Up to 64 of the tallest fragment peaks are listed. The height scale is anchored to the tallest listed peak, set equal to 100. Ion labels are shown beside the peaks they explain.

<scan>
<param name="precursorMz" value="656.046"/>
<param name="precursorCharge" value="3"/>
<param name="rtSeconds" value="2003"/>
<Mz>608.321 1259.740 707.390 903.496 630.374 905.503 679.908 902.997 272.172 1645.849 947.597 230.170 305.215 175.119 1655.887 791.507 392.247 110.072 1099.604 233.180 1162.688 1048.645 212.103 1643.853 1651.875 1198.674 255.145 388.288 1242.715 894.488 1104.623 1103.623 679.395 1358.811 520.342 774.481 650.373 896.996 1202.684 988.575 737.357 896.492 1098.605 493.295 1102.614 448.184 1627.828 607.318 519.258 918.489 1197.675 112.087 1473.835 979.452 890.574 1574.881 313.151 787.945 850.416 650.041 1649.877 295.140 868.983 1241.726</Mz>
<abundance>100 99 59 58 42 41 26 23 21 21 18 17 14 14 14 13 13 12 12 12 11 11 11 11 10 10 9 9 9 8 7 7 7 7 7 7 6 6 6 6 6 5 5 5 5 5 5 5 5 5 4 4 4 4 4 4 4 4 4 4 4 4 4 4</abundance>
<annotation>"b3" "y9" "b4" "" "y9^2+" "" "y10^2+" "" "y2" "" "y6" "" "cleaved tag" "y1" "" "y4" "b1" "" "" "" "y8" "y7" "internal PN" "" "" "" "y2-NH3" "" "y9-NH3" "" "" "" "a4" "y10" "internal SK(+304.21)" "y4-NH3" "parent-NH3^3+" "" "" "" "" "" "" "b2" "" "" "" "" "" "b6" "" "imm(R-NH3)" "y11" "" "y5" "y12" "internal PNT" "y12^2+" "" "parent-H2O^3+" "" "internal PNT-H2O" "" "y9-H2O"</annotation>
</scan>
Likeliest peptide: (+304.21)-STDVPNTGVSK(+304.21)PR
Probability: 0.99
Matched intensity: 61%
Cleavages seen: 11 of 12
Protein's organism: Homo sapiens
Order taken from the database: S10-K11

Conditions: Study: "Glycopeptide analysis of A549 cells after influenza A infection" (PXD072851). Conditions of this sample: organism: Homo sapiens; influenza A virus; strain: A549; material: cells; fraction: F14. The protein sample was treated with trypsin for digestion. MS/MS fragmentation: HCD.